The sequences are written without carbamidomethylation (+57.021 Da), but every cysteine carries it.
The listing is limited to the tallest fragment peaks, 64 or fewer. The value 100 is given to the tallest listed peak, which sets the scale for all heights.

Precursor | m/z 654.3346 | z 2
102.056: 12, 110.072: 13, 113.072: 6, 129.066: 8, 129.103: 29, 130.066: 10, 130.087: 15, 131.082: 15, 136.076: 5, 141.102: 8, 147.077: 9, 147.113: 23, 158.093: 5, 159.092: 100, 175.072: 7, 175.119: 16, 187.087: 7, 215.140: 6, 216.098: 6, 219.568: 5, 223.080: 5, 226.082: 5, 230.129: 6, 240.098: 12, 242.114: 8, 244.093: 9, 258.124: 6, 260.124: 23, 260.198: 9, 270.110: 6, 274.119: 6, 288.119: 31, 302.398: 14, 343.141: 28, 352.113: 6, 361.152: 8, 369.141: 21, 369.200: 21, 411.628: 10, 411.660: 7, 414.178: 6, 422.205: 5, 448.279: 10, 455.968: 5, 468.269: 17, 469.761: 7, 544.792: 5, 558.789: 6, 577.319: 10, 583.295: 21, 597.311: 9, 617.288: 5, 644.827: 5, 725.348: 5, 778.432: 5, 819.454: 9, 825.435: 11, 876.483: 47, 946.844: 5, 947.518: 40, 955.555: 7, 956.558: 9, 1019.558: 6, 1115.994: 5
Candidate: SSWAGK[GG]ESTLK
Chance of being right: 99%
Modified residues: a diglycine remnant of ubiquitin on K6
Chemical formula: C56H90N16O20
Monoisotopic mass: 1306.6517 Da
Intensity explained: 50%
Bond coverage: 8 of 10
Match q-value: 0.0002
Protein match: Nephrocystin-1 (NPHP1, O15259)
Position in protein: 628-638
Organism: Homo sapiens
Measured neutral mass: 1306.655 Da
Peak labels:
102.056: 12 "imm E", 110.072: 13 "n/a", 113.072: 6 "n/a", 129.066: 8 "AG internal", 129.103: 29 "y(1)-H2O", 130.066: 10 "n/a", 130.087: 15 "y(1)-NH3", 131.082: 15 "n/a", 136.076: 5 "n/a", 141.102: 8 "n/a", 147.077: 9 "a(2)", 147.113: 23 "y(1)", 158.093: 5 "n/a", 159.092: 100 "imm W", 175.072: 7 "b(2)", 175.119: 16 "n/a", 187.087: 7 "n/a", 215.140: 6 "TL internal", 216.098: 6 "n/a", 219.568: 5 "n/a", 223.080: 5 "n/a", 226.082: 5 "n/a", 230.129: 6 "WA-CO internal", 240.098: 12 "n/a", 242.114: 8 "n/a", 244.093: 9 "n/a", 258.124: 6 "WA internal", 260.124: 23 "n/a", 260.198: 9 "y(2)", 270.110: 6 "n/a", 274.119: 6 "SW internal", 288.119: 31 "n/a", 302.398: 14 "n/a", 343.141: 28 "b(3)-H2O", 352.113: 6 "n/a", 361.152: 8 "b(3)", 369.141: 21 "n/a", 369.200: 21 "n/a", 411.628: 10 "n/a", 411.660: 7 "n/a", 414.178: 6 "b(4)-H2O", 422.205: 5 "n/a", 448.279: 10 "y(4)", 455.968: 5 "n/a", 468.269: 17 "n/a", 469.761: 7 "n/a", 544.792: 5 "n/a", 558.789: 6 "y(9)-NH3++", 577.319: 10 "y(5)", 583.295: 21 "n/a", 597.311: 9 "n/a", 617.288: 5 "n/a", 644.827: 5 "n/a", 725.348: 5 "n/a", 778.432: 5 "n/a", 819.454: 9 "y(6)", 825.435: 11 "n/a", 876.483: 47 "y(7)", 946.844: 5 "n/a", 947.518: 40 "y(8)", 955.555: 7 "n/a", 956.558: 9 "n/a", 1019.558: 6 "n/a", 1115.994: 5 "n/a"

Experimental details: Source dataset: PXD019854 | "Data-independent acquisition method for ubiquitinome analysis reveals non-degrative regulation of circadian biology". Derived from Homo sapiens. Experimental condition: strain: U2OS; material: cells; treatment: MG132 (proteasome inhibitor); dose: 10 µM; time: 4 h; medium: DMEM with 10% fetal bovine serum; extract: diGly (K-ε-GG) antibody enrichment; fraction: pool P1. Protein digestion was performed with trypsin. The instrument in this experiment was Q Exactive; ions were fragmented by HCD.